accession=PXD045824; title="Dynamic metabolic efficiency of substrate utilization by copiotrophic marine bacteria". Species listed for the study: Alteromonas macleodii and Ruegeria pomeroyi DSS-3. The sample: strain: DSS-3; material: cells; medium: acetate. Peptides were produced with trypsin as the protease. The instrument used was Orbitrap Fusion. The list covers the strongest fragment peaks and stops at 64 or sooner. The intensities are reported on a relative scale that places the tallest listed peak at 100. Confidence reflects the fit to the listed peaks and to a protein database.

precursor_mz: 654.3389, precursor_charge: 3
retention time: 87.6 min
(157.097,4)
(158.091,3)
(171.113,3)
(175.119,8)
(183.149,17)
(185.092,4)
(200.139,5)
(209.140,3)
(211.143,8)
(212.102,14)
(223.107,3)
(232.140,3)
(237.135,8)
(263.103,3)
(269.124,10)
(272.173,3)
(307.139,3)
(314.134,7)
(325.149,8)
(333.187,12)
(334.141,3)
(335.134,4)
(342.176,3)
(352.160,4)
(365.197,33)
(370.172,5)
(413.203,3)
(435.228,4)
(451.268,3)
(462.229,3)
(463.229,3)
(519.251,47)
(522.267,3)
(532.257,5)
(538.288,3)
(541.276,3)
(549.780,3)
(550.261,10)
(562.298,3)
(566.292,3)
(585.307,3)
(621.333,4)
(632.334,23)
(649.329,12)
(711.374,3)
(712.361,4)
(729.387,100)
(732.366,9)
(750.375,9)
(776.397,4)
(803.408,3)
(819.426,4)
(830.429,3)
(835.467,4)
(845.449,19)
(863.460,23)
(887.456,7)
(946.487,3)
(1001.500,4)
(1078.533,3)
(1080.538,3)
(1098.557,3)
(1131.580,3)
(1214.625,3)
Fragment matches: {"175.119": "y1+ +R", "232.140": "y2+ +G", "333.187": "y3+ +T", "462.229": "y4+ +E", "519.251": "y5+ +G", "632.334": "y6+ +L", "729.387": "y7+ +P", "365.197": "y7++", "830.429": "y8+ +T", "887.456": "y9+ +G", "1001.500": "y10+ +N", "1098.557": "y11+ +P", "549.780": "y11++", "185.092": "b2+ +SP", "314.134": "b3+ +E", "413.203": "b4+ +V", "550.261": "b5+ +H", "649.329": "b6+ +V", "750.375": "b7+ +T", "863.460": "b8+ +L", "1131.580": "b11+ +PNG", "566.292": "b11++", "158.091": "y1-NH3+", "223.107": "y4-NH3++", "711.374": "y7-H2O+", "712.361": "y7-NH3+", "435.228": "y9-H2O++", "1080.538": "y11-H2O+", "732.366": "b7-H2O+", "845.449": "b8-H2O+", "157.097": "a2+", "522.267": "a5+", "621.333": "a6+", "835.467": "a8+", "171.113": "internal LG", "183.149": "internal LP-CO", "209.140": "internal VH-CO", "211.143": "internal LP", "212.102": "internal PN", "237.135": "internal VH", "269.124": "internal PNG", "370.172": "internal PNGT", "451.268": "internal HVTL", "463.229": "internal PEVH", "562.298": "internal PEVHV"}
Proposed sequence: SPEVHVTLPNGTPLGETGR (almost certain)
Mods: none; Precursor mass error: -3.3 ppm; Intensity explained: 87%; Cleavages seen: 17 of 18; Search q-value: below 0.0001; Species: Ruegeria pomeroyi; Precursor neutral mass: 1959.995 Da